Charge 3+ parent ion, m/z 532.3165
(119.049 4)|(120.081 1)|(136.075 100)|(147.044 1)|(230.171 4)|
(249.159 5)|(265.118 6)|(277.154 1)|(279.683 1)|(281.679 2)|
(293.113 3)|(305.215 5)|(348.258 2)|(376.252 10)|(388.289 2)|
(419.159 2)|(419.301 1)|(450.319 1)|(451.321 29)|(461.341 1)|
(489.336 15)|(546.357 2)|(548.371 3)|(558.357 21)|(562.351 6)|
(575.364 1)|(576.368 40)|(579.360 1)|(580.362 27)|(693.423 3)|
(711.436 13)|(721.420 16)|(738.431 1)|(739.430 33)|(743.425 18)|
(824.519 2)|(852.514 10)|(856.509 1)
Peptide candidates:
1. (tmtpro)-ALSYLYEK(tmtpro) 99%
Error: +0.8 ppm
Matched intensity: 94%
Neutral mass: 1593.928 Da
Order not fixed by the main ion series: none
Assigned peaks: [(136.075, "immonium Y"), (249.159, "int(YL-28)"), (265.118, "int(YE-28)"), (277.154, "int(YL)"), (281.679, "y2-18^2"), (293.113, "int(YE)"), (305.215, "cleaved tag"), (348.258, "a1"), (376.252, "b1"), (451.321, "y1"), (461.341, "a2"), (489.336, "b2"), (548.371, "a3"), (558.357, "b3-18"), (562.351, "y2-18"), (576.368, "b3"), (580.362, "y2"), (711.436, "a4"), (721.420, "b4-18"), (739.430, "b4"), (743.425, "y3"), (824.519, "a5"), (852.514, "b5"), (856.509, "y4")]

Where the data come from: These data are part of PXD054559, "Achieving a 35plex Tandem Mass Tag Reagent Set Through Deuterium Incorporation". Source organism: Homo sapiens. The sample: material: cells. Enzyme used for proteolysis: trypsin. The experiment used HCD for fragmentation.